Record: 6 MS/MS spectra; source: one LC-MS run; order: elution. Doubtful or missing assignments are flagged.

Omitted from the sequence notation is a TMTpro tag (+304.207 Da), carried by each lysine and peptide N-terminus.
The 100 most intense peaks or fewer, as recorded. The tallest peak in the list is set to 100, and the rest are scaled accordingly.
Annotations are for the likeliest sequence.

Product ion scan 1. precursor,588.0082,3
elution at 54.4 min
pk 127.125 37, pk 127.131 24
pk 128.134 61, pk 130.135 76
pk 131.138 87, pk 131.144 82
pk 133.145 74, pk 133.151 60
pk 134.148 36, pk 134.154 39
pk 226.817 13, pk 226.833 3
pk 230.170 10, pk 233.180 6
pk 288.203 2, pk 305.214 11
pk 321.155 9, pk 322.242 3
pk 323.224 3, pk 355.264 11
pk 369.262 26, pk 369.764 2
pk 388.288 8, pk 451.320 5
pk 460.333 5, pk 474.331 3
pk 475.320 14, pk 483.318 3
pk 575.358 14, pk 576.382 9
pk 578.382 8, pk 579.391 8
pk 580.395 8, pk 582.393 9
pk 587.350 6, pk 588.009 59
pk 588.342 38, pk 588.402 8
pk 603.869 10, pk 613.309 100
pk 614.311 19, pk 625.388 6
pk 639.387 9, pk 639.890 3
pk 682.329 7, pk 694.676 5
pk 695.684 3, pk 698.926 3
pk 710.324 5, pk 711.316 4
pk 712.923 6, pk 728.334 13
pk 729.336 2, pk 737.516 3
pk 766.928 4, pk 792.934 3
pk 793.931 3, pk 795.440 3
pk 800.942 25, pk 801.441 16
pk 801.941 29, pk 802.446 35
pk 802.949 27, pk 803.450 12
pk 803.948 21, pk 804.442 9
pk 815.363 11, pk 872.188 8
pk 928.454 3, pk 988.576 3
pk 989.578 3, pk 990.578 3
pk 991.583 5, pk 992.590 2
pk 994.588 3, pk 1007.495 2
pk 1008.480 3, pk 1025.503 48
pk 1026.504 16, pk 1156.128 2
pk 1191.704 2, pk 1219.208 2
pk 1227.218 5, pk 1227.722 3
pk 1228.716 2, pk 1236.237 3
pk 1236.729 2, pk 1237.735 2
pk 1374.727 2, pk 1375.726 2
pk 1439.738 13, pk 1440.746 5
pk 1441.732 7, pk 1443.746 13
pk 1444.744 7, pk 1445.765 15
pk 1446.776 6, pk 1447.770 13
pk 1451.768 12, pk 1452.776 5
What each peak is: 613.31 (y5), 728.33 (y6 +N[+0.9840]), 815.36 (y7 +S), 928.45 (y8 +I), 1025.50 (y9 +P), 737.52 (b1 +K), 369.26 (b1²⁺), 474.33 (b3²⁺ +PI), 575.36 (b5²⁺ +SN[+0.9840]), 603.87 (b6²⁺ +G), 639.39 (b7²⁺ +A), 712.92 (b8²⁺ +F), 321.16 (y2-NH3), 711.32 (y6-NH3), 1007.50 (y9-H2O), 1008.48 (y9-NH3), 588.01 (precursor³⁺), 305.21 (tag ion), 127.13 (reporter), 127.13 (reporter), 128.13 (reporter), 130.14 (reporter), 131.14 (reporter), 131.14 (reporter), 133.15 (reporter), 133.15 (reporter), 134.15 (reporter), 134.15 (reporter), 369.76 (b1²⁺+i), 588.34 (precursor³⁺+i), 614.31 (y5+i), 639.89 (b7²⁺+i), 729.34 (y6+i), 1026.50 (y9+i)
Sequence: KPISN[+0.9840]GAFYR (prob. 0.99)
Bonds covered: 8 of 9 | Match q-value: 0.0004 | Order not fixed by the main ion series: Y9-R10

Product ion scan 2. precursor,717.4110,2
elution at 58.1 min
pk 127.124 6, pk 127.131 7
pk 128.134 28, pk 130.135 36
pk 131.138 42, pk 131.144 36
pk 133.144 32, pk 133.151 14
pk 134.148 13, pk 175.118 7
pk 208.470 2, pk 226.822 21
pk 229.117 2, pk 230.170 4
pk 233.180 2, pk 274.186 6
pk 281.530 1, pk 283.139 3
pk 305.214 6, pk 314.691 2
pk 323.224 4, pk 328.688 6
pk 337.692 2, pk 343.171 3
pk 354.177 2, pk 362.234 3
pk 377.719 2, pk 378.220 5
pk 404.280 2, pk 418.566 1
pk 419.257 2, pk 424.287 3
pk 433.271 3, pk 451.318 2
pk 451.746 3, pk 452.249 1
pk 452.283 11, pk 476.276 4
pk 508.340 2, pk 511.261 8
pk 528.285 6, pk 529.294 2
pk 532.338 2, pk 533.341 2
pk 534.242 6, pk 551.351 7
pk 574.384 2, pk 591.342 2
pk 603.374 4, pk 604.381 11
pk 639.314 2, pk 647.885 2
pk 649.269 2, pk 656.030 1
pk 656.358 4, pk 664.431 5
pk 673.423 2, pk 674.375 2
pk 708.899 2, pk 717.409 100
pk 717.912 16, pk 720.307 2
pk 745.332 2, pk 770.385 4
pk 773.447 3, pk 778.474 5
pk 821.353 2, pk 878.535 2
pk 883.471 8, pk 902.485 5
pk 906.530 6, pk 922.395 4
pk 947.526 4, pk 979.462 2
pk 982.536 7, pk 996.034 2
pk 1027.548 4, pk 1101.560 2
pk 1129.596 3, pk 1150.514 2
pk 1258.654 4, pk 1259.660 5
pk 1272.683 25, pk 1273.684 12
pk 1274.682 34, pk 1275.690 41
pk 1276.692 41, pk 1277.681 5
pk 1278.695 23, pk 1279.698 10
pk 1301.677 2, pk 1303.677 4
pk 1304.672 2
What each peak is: 175.12 (y1 +R), 528.29 (y5), 770.39 (y7 +NQ), 883.47 (y8 +L), 982.54 (y9 +V), 452.28 (b1 +F), 551.35 (b2 +V), 664.43 (b3 +L), 778.47 (b4 +N), 906.53 (b5 +Q), 343.17 (y3-NH3), 511.26 (y5-NH3), 639.31 (y6-NH3), 533.34 (b2-H2O), 424.29 (a1), 878.54 (a5), 708.90 (precursor-NH3²⁺), 717.41 (precursor²⁺), 283.14 (int(PAN)), 354.18 (int(PANA)), 305.21 (tag ion), 127.12 (reporter), 127.13 (reporter), 128.13 (reporter), 130.14 (reporter), 131.14 (reporter), 131.14 (reporter), 133.14 (reporter), 133.15 (reporter), 134.15 (reporter), 529.29 (y5+i), 717.91 (precursor²⁺+i)
Sequence: FVLNQPANAR (prob. 0.99)
Bonds covered: 6 of 9 | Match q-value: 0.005 | Order not fixed by the main ion series: P6-A9

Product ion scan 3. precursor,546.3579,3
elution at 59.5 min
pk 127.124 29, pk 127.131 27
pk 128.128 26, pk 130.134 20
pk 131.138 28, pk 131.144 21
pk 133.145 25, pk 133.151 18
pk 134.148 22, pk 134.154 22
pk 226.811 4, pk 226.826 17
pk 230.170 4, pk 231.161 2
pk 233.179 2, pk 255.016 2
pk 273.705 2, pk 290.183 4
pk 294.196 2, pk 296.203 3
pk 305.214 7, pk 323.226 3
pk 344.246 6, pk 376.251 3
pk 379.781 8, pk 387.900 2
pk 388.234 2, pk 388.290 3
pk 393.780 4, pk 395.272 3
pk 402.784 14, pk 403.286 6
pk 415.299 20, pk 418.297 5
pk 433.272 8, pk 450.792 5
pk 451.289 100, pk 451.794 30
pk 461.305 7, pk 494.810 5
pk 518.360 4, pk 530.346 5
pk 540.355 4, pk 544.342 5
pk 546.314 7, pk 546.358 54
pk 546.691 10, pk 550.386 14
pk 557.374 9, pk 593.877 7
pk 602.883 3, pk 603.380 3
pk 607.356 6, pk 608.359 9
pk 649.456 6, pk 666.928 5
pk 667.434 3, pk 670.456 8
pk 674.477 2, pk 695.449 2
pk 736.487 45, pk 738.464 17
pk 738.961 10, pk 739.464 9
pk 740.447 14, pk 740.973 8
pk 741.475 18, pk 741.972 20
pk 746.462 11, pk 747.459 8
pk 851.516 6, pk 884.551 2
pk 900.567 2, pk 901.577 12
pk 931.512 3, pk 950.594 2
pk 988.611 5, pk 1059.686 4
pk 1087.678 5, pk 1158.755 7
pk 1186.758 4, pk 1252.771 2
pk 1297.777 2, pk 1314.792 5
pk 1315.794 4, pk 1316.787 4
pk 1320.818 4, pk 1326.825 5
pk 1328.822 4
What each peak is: 550.39 (y2 +VK), 649.46 (y3 +V), 736.49 (y4 +S), 851.52 (y5 +N[+0.9840]), 950.59 (y6 +V), 231.16 (b1²⁺ +R), 344.25 (b3²⁺ +IL), 393.78 (b4²⁺ +V), 901.58 (b5 +N[+0.9840]), 451.29 (b5²⁺), 988.61 (b6 +S), 494.81 (b6²⁺), 1087.68 (b7 +V), 544.34 (b7²⁺), 1186.76 (b8 +V), 593.88 (b8²⁺), 557.37 (b2-NH3), 670.46 (b3-NH3), 884.55 (b5-NH3), 1059.69 (a7), 1158.76 (a8), 540.36 (precursor-H2O³⁺), 546.36 (precursor³⁺), 305.21 (tag ion), 127.12 (reporter), 127.13 (reporter), 128.13 (reporter), 130.13 (reporter), 131.14 (reporter), 131.14 (reporter), 133.15 (reporter), 133.15 (reporter), 134.15 (reporter), 134.15 (reporter), 451.79 (b5²⁺+i), 546.69 (precursor³⁺+i)
Sequence: RILVN[+0.9840]SVVK (prob. 0.99)
Bonds covered: 7 of 8 | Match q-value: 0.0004 | Protein: Long-chain-fatty-acid--CoA ligase (fadD, Q6MM42) | Order not fixed by the main ion series: none

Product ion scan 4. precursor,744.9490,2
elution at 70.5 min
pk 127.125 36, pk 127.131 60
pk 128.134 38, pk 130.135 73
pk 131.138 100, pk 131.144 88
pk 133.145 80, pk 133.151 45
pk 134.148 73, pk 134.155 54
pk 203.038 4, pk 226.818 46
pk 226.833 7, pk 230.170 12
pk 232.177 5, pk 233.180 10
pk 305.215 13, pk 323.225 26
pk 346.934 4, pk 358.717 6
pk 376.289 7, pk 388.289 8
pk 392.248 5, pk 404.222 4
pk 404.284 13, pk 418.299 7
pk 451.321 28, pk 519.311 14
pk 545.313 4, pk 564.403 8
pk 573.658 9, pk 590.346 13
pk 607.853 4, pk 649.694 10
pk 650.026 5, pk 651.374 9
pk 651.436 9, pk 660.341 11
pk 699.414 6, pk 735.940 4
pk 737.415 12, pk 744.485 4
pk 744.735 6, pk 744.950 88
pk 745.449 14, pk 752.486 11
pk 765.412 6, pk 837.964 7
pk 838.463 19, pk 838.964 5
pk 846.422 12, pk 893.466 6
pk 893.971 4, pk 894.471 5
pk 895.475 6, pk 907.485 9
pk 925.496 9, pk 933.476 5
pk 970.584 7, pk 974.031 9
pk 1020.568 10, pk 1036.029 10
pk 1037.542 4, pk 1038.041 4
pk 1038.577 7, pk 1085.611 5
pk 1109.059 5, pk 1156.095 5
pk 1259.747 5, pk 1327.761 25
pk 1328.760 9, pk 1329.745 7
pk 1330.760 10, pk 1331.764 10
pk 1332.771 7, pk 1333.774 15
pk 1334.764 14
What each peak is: 451.32 (y1 +K), 564.40 (y2 +I), 651.44 (y3 +S), 752.49 (y4 +T), 970.58 (y6 +AF), 1085.61 (y7 +D), 404.28 (b1 +V), 519.31 (b2 +D), 590.35 (b3 +A), 737.42 (b4 +F), 838.46 (b5 +T), 925.50 (b6 +S), 1038.58 (b7 +I), 907.49 (b6-H2O), 1020.57 (b7-H2O), 376.29 (a1), 735.94 (precursor-H2O²⁺), 744.95 (precursor²⁺), 305.22 (tag ion), 127.13 (reporter), 127.13 (reporter), 128.13 (reporter), 130.14 (reporter), 131.14 (reporter), 131.14 (reporter), 133.15 (reporter), 133.15 (reporter), 134.15 (reporter), 134.16 (reporter), 745.45 (precursor²⁺+i)
Sequence: VDAFTSIK (prob. 0.99)
Bonds covered: 7 of 7 | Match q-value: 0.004 | Protein: Molybdopterin oxidoreductase, iron-sulfur binding subunit (hmoA, Q6MML9) | Order not fixed by the main ion series: none

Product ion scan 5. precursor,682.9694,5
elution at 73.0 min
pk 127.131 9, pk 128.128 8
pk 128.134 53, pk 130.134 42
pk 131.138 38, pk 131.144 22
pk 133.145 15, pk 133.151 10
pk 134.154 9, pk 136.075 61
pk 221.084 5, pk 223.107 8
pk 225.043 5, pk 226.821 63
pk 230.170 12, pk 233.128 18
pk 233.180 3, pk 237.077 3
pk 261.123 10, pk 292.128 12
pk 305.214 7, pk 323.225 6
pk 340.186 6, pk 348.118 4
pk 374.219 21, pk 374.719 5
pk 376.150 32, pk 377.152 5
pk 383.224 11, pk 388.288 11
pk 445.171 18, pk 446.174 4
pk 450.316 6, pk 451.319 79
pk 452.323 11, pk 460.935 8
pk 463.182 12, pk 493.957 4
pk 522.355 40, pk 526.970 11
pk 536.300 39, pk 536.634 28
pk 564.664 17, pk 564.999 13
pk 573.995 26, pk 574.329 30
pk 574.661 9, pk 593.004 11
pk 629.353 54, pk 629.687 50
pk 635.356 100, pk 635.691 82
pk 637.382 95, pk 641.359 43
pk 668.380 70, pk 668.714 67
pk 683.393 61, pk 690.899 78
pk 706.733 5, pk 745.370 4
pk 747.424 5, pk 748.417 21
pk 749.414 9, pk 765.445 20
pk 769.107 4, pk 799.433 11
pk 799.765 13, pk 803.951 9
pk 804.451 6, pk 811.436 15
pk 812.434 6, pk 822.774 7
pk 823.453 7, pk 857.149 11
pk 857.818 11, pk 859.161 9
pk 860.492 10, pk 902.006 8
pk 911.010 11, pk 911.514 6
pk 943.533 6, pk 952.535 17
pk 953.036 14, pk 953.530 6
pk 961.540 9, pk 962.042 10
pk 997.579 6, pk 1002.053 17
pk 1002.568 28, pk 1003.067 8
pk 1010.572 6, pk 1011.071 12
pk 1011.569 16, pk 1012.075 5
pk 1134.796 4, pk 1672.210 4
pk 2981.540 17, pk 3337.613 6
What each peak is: 451.32 (y1 +K), 522.36 (y2 +A), 637.38 (y3 +N[+0.9840]), 765.45 (y4 +Q), 383.22 (y4²⁺), 745.37 (y10²⁺), 811.44 (b4), 690.90 (b6²⁺ +KH), 460.94 (b6³⁺), 803.95 (b8²⁺ +PE), 536.30 (b8³⁺), 860.49 (b9²⁺ +I), 574.00 (b9³⁺), 911.01 (b10²⁺ +T), 961.54 (b11²⁺ +T), 641.36 (b11³⁺), 1011.07 (b12²⁺ +V), 706.73 (b13³⁺ +P), 799.43 (b15³⁺ +YD), 748.42 (y4-NH3), 902.01 (b10-H2O²⁺), 952.54 (b11-H2O²⁺), 233.13 (int(PY-CO)), 261.12 (int(PY)), 292.13 (int(YQ)), 340.19 (int(PEI)), 376.15 (int(PYD)), 463.18 (int(PYDS)), 136.08 (Y immonium), 305.21 (tag ion), 127.13 (reporter), 128.13 (reporter), 128.13 (reporter), 130.13 (reporter), 131.14 (reporter), 131.14 (reporter), 133.15 (reporter), 133.15 (reporter), 134.15 (reporter), 377.15 (int(PYD)+i), 452.32 (y1+i), 536.63 (b8³⁺+i), 574.33 (b9³⁺+i), 574.66 (b9³⁺+2i), 749.41 (y4-NH3+i), 799.77 (b15³⁺+i), 804.45 (b8²⁺+i), 812.43 (b4+i), 911.51 (b10²⁺+i), 953.04 (b11-H2O²⁺+i), 953.53 (b11-H2O²⁺+2i), 962.04 (b11²⁺+i), 1011.57 (b12²⁺+i), 1012.08 (b12²⁺+2i)
Sequence: FIMDKHPEITTVPYDSYQN[+0.9840]AK (prob. 0.99)
Bonds covered: 13 of 20 | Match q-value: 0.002 | Order not fixed by the main ion series: F1-D4, K5-H6, P7-E8, Y14-D15, S16-Y17

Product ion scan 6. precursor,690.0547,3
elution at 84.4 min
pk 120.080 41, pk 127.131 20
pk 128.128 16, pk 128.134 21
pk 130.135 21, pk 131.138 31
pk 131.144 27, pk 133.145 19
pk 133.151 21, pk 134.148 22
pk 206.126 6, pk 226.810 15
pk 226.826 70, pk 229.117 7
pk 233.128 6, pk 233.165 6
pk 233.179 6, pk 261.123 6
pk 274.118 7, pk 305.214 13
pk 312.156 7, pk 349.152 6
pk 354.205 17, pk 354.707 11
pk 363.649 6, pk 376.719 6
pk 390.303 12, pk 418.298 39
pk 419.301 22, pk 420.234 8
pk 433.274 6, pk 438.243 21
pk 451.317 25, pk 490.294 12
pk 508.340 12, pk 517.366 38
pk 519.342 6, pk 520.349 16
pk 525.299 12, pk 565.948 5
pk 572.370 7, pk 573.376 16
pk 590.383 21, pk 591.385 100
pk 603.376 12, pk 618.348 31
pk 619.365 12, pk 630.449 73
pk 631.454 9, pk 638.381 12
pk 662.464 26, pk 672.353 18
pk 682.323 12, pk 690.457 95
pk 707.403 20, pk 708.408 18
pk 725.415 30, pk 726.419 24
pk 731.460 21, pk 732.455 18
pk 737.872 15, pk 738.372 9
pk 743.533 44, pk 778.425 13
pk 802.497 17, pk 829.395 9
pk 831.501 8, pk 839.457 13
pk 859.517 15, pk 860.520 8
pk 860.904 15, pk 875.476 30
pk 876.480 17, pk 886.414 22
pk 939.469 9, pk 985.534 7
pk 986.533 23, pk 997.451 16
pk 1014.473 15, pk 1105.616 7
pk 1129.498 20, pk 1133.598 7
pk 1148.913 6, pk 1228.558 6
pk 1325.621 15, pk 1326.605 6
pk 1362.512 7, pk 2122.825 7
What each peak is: 682.32 (y6), 829.40 (y7 +F), 886.41 (y8 +G), 1014.47 (y9 +Q), 1129.50 (y10 +D), 1228.56 (y11 +V), 1325.62 (y12 +P), 418.30 (b1 +L), 517.37 (b2 +V), 630.45 (b3 +I), 743.53 (b4 +L), 997.45 (y9-NH3), 390.30 (a1), 312.16 (int(PVD)), 120.08 (F immonium), 305.21 (tag ion), 127.13 (reporter), 128.13 (reporter), 128.13 (reporter), 130.14 (reporter), 131.14 (reporter), 131.14 (reporter), 133.15 (reporter), 133.15 (reporter), 134.15 (reporter), 419.30 (b1+i), 631.45 (b3+i)
Sequence: LVILPVDQGFEH[+15.9949]GPAR (prob. 0.50) or LVILPVDQGFEHGP[+15.9949]AR (prob. 0.20)

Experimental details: Digested with trypsin. Instrument of acquisition: Orbitrap Fusion Lumos.